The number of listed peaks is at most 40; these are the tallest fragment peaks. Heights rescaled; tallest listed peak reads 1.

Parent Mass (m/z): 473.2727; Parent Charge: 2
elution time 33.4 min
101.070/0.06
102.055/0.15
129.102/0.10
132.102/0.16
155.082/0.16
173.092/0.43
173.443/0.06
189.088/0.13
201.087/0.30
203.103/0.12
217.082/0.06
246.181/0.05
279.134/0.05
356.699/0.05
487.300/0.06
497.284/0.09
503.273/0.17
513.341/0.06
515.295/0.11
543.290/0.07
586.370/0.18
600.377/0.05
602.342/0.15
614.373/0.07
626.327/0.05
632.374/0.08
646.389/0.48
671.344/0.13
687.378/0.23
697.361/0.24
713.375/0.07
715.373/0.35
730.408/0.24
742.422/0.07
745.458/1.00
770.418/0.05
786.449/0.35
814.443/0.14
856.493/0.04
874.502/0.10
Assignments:
132.10 y1 +L
646.39 y6
745.46 y7 +V
874.50 y8 +E
201.09 b2 +AE
543.29 b5 +VSR
715.37 b7 +AT
814.44 b8 +V
856.49 y8-H2O
697.36 b7-H2O
173.09 a2
515.30 a5
687.38 a7
786.45 a8
102.06 imm(E)
Peptide matches:
1) AEVSRATVL, 0.99
Elemental formula: C40H72N12O14; Matched intensity: 64%; Protein match: General transcription factor II-I repeat domain-containing protein 1 (GTF2IRD1, Q9UHL9); Protein's organism: Homo sapiens; Precursor neutral mass: 944.531 Da; Residues the ladder does not order: S4-R5, A6-T7

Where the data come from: The specimen is from Homo sapiens. The peptides were measured without protease digestion. Recorded on Orbitrap Fusion.